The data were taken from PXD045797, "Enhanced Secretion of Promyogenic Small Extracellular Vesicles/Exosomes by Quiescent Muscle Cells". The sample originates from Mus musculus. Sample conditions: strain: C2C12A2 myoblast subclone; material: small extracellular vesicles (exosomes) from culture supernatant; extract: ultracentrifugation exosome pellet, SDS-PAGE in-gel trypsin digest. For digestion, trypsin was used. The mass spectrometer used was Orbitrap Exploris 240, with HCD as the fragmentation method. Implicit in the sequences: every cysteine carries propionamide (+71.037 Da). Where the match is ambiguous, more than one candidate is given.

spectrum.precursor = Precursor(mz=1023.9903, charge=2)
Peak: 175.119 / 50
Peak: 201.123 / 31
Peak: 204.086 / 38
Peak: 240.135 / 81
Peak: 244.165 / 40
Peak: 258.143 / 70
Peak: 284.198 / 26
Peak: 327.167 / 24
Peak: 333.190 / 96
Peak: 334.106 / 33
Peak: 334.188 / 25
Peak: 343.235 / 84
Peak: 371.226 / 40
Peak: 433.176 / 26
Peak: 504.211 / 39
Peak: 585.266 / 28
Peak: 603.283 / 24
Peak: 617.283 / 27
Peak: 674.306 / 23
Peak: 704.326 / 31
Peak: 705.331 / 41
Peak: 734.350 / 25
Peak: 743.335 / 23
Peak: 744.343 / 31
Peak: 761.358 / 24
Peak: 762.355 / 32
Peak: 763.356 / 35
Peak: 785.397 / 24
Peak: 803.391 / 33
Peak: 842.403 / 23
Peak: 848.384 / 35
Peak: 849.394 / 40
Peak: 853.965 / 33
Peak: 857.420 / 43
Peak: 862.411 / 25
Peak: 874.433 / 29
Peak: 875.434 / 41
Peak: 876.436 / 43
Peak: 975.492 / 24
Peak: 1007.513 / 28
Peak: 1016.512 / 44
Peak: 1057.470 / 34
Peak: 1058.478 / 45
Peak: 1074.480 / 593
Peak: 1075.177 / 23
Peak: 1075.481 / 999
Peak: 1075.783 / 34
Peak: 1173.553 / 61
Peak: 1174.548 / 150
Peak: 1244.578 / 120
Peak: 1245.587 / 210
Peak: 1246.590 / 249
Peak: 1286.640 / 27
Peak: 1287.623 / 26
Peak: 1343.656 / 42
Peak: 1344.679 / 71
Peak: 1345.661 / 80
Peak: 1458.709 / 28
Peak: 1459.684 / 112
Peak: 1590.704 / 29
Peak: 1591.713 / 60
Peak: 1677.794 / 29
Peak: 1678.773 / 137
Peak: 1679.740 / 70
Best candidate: LSGISMDVAVPENTGQDSAR
Confidence: 99%
Could also be: -
Chemical formula: C83H139N25O33S; Calculated mass: 2045.9688 Da; Mass error: -1.3 ppm; From protein: Basement membrane-specific heparan sulfate proteoglycan core protein (Hspg2, Q05793); Position in protein: 1102-1121; Species: Mus musculus; Observed mass: 2045.966 Da; Order taken from the database: L1-S2, S5-M6, P11-E12, T14-D17, S18-A19
Ions assigned: y1 at 175.119, b2 at 201.123, b3-H2O at 240.135, b3 at 258.143, y3 at 333.190, SMD internal at 334.106, a4 at 343.235, b4 at 371.226, SMDV internal at 433.176, b7 at 704.326, y7 at 734.350, b8-H2O at 785.397, b8 at 803.391, y8 at 848.384, b9 at 874.433, y10-NH3 at 1057.470, y10-NH3 M+1 at 1058.478, y10 at 1074.480, y11 at 1173.553, y12 at 1244.578, y13 at 1343.656, y14 at 1458.709